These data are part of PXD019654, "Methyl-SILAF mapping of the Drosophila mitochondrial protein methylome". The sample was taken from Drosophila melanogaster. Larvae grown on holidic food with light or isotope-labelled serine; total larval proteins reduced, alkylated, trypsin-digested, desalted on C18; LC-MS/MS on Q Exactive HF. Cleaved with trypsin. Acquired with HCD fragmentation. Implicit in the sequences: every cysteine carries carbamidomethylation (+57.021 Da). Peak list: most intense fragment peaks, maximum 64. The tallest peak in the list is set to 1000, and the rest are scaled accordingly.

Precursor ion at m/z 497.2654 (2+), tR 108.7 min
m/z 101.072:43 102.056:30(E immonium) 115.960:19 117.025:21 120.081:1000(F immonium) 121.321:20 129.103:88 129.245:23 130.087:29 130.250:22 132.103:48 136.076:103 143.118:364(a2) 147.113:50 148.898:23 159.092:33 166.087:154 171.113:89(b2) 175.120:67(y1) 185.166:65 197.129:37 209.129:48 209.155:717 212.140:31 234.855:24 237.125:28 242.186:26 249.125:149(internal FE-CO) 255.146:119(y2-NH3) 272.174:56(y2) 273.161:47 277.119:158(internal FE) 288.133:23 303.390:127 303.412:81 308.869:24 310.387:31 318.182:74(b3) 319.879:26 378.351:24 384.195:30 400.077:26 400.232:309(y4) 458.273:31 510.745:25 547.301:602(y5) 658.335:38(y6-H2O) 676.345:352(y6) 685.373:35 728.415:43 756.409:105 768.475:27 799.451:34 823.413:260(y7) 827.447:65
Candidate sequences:
1) GLFEFGAPR - very high, 99%
Modifications: none
Error: +8.3 ppm
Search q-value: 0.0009
Protein match: GH15104p1 (Dmel\CG42307, B7Z0C9)
Residues: 69-77
Organism: Drosophila melanogaster
Precursor neutral mass: 992.516 Da